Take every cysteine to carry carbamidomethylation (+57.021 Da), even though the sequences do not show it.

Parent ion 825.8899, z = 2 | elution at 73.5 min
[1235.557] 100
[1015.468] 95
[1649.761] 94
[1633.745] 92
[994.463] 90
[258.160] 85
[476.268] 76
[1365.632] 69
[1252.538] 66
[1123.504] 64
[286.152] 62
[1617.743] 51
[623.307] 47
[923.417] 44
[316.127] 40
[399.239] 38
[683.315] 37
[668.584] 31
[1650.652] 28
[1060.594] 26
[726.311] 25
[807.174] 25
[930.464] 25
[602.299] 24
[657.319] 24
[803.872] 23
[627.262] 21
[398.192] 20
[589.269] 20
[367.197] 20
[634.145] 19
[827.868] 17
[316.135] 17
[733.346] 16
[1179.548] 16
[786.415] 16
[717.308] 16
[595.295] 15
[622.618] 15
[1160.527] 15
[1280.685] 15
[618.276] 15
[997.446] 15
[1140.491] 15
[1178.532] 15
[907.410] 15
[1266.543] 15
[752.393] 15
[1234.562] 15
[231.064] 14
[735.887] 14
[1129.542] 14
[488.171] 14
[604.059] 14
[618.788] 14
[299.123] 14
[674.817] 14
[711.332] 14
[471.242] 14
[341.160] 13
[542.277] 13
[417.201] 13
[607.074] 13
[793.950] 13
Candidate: WVIEEANWM[+15.9949]TLDK
ID confidence: 0.99
Elemental formula: C75H111N17O23S | Calculated mass: 1649.7759 Da | Bond coverage: 7 of 12 | Measured neutral mass: 1649.765 Da
What each peak is:
- 258.160: a2
- 286.152: b2
- 399.239: b3
- 471.242: internal VIEE
- 476.268: y4
- 623.307: y5
- 657.319: b5
- 674.817: y11-NH3++
- 683.315: y11++
- 923.417: y7
- 930.464: y8-CH4SO
- 994.463: y8
- 1123.504: y9
- 1252.538: y10
- 1365.632: y11
Further peaks fit a co-eluting peptide: EWVGYDDAISFGYK/2 at m/z 825.38, with b2 316.127, y3 367.197, y9 1015.468, y10 1178.532, y11 1235.557

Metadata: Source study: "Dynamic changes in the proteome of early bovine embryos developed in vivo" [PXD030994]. The sample was taken from Bos taurus. Sample conditions: strain: Holstein (donor dams); material: pooled embryos; setting: developed in vivo; time: blastocyst. Cleavage enzyme: trypsin. Instrument used: timsTOF Pro.